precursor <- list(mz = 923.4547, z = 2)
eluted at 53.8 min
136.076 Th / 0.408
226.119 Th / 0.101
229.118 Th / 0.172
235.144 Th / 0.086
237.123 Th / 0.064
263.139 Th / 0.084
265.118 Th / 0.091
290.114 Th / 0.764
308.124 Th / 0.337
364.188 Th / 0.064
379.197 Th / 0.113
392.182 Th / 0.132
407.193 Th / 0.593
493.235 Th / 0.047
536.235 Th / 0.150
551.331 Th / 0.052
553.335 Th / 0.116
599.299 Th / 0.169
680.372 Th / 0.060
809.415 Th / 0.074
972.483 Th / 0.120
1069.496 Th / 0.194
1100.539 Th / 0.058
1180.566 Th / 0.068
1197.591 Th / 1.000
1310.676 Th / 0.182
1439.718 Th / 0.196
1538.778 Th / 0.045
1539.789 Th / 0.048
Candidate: (+43.01)-TYVELPQYEETFRK
P(correct): 99%
Bonds covered: 9 of 13
Precursor neutral mass: 1844.895 Da
Order not shown by the fragments: T1-Y2, T11-K14
Ions assigned: y4+ = 551.331, y5+ = 680.372, y6+ = 809.415, y7+ = 972.483, y8+ = 1100.539, y9+ = 1197.591, y9++ = 599.299, y10+ = 1310.676, y11+ = 1439.718, y12+ = 1538.778, b2+ = 308.124, b3+ = 407.193, b4+ = 536.235, y9-NH3+ = 1180.566, b2-H2O+ = 290.114, a3+ = 379.197, internal-PQ = 226.119, internal-VE = 229.118, internal-YV-CO = 235.144, internal-YV = 263.139, internal-YVE = 392.182, Y immonium = 136.076, y12+ isotope = 1539.789

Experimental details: The sample comes from Homo sapiens. Experimental condition: clinical group: histologically normal; time: adult; material: monocytes; extract: basic reversed-phase peptide fractionation; method: basic reversed-phase fractionation, LTQ Orbitrap Elite; fraction: 08. The method of fragmentation was HCD.